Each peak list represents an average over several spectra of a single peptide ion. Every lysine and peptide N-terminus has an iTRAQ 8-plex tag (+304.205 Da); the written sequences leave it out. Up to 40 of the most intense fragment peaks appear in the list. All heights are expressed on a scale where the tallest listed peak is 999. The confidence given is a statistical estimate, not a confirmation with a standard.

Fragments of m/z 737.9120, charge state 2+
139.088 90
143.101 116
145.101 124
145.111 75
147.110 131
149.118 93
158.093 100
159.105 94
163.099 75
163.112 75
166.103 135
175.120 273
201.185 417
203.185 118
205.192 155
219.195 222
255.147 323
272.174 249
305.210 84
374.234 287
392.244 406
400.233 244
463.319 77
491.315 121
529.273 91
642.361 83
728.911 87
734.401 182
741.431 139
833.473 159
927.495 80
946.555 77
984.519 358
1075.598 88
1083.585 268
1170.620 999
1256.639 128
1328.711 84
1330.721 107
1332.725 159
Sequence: SVGGEVIEQPR (confidence 99%)
Modified residues: only the fixed ones
Matched intensity: 49%
Protein: Protease HtpX (htpX, P23894)
Assigned peaks:
- y1+, 175.120
- y2+, 272.174
- y3+, 400.233
- y4+, 529.273
- y5+, 642.361
- y6+, 741.431
- y8+, 927.495
- y9+, 984.519
- y10+, 1083.585
- b1+, 392.244
- b2+, 491.315
- b5+, 734.401
- b6+, 833.473
- b7+, 946.555
- b8+, 1075.598
- y1-NH3+, 158.093
- y2-NH3+, 255.147
- a2+, 463.319
- parent-H2O++, 728.911
- whole tag, 305.210

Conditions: Sample organism: Escherichia coli. Fragmented using HCD.